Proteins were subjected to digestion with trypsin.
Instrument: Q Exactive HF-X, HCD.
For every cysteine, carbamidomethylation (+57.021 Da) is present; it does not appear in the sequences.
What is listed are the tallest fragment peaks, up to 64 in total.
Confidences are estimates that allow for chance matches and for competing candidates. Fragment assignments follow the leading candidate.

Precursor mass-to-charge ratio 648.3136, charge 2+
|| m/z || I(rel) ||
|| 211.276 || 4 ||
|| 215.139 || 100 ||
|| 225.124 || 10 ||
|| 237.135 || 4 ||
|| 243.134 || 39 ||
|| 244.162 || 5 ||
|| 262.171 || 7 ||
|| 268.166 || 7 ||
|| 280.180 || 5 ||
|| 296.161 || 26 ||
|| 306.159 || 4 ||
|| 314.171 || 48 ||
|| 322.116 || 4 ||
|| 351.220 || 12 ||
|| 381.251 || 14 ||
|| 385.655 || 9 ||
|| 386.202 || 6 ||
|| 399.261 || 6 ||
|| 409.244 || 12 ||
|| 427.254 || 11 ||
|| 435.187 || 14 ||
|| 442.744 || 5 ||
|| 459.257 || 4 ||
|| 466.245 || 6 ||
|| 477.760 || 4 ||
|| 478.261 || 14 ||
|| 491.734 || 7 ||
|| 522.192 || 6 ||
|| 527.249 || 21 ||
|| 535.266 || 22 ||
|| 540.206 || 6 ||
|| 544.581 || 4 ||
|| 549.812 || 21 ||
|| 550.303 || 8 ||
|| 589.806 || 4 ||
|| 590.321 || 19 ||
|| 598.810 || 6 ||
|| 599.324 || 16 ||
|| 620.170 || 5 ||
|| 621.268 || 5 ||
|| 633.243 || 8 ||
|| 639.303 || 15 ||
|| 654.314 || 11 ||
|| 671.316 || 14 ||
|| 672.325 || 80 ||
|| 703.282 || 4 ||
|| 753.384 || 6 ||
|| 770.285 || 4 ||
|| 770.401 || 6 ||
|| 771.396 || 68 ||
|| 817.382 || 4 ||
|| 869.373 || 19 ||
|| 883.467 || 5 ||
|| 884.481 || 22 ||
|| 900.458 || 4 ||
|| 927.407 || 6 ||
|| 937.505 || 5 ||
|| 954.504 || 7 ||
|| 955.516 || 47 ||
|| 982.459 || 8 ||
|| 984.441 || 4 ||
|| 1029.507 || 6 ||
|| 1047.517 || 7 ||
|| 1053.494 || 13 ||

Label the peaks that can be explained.
280.180 (y2) | 351.220 (y3) | 466.245 (y4) | 633.243 (y5) | 385.655 (y6^2+) | 869.373 (y7) | 435.187 (y7^2+) | 982.459 (y8) | 491.734 (y8^2+) | 1053.494 (y9) | 527.249 (y9^2+) | 243.134 (b2) | 314.171 (b3) | 427.254 (b4) | 262.171 (y2-18) | 535.266 (y5-98) | 672.325 (y6-98) | 771.396 (y7-98) | 386.202 (y7-98^2+) | 884.481 (y8-98) | 442.744 (y8-98^2+) | 955.516 (y9-98) | 478.261 (y9-98^2+) | 225.124 (b2-18) | 296.161 (b3-18) | 409.244 (b4-18) | 927.407 (b8-18) | 1047.517 (b10-98) | 215.139 (a2) | 399.261 (a4) | 599.324 (prec-98^2+) | 639.303 (prec-18^2+) | 237.135 (internal VH)

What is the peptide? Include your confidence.
EIAIVHS[Phospho]DAEK[Label:2H(4)] (secure)

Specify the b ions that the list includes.
b2, b3 and b4.

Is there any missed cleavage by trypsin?
No, none.